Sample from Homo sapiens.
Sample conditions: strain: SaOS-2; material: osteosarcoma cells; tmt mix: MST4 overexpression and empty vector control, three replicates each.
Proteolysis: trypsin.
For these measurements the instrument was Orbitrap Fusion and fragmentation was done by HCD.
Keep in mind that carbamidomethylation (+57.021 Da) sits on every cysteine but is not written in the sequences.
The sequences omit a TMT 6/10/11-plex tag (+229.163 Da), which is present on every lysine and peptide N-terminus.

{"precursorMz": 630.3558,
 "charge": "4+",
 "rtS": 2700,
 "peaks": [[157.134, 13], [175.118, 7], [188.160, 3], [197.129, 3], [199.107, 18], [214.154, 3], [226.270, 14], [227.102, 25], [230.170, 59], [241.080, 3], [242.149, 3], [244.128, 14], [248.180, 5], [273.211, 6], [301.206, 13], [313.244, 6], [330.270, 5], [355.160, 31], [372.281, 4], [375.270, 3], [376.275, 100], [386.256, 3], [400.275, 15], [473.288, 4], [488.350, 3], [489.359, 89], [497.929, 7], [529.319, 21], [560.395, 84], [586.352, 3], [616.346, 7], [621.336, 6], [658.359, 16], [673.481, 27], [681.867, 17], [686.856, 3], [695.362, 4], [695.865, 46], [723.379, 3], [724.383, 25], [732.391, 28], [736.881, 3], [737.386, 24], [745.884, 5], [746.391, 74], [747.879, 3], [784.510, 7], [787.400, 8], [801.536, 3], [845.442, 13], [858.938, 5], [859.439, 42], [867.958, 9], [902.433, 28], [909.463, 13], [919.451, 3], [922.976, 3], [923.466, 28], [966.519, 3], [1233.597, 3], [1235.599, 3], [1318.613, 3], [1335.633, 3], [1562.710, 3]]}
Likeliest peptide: AVEEEDKMTPEQLAIK (prob. 0.99)
Precursor mass error: -1.1 ppm | Share of listed intensity explained: 76% | Cleavages seen: 13 of 15 | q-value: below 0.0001 | Protein's organism: Homo sapiens
What each peak is: y1 376.275; y2 489.359; y3 560.395; b9++ 746.391; tag ion 230.170; b8++ 695.865; b11++ 859.439; int PEQ 355.160; b12++ 923.466; b6 902.433; y4 673.481; int PE 227.102; b9-H2O++ 737.386; b3 529.319; int TP 199.107; b4 658.359; b2 400.275; b1 301.206; b5 787.400; y5-NH3 784.510; b7-H2O++ 621.336; a1 273.211; int DK 473.288; a2 372.281; b8-H2O++ 686.856; int QL-CO 214.154; y5 801.536; int QL 242.149